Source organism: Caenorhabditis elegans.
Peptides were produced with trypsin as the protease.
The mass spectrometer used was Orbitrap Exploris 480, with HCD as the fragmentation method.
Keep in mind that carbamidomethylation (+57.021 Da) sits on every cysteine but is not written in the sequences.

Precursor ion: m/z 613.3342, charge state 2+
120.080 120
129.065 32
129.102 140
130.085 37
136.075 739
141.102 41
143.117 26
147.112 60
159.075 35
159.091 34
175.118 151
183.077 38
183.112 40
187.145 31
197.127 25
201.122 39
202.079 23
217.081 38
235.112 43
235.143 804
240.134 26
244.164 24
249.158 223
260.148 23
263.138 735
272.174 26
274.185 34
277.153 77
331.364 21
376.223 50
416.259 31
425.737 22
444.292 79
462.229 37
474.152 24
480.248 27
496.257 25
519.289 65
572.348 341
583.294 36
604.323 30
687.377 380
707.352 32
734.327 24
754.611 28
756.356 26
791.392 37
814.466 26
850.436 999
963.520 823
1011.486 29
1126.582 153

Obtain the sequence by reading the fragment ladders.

Neutral mass 1224.654 Da (precursor m/z 613.3342, 2+).

Beginning at water plus a proton (19.018), read the y ions from the C-terminus:
y1 175.118: +156.100 = R
y2 274.185: +99.067 = V
y4 444.292: +170.107 = tentatively A + V, or G + L/I, order unknown
y5 572.348: +128.056 = Q
y6 687.377: +115.029 = D
y7 850.436: +163.059 = Y
y8 963.520: +113.084 = L/I
y9 1126.582: +163.062 = Y
What remains between the final y ion and the whole peptide (MH+)? 99.08 = V

The b series is read from the N-terminus and starts from a proton (1.007):
b2 263.138: +262.131 = tentatively V + Y, order unknown
b3 376.223: +113.085 = L/I

That gives VYLYDQ[170.107]VR; these steps do not settle the rest. L stands for leucine or isoleucine, which have the same mass.

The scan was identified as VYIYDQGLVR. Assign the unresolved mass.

170.107: GL, 170.106 by calculation
Calculated mass 1224.650 Da; observed 1224.654 Da.

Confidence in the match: very strong
Labelled peaks:
ion	m/z
y1	175.118
y2	274.185
y4	444.292
y5	572.348
y6	687.377
y7	850.436
y8	963.520
y9	1126.582
b2	263.138
b3	376.223
a2	235.143
prec-H2O^2+	604.323
int(YI-CO)	249.158
int(YI)	277.153
immonium Y	136.075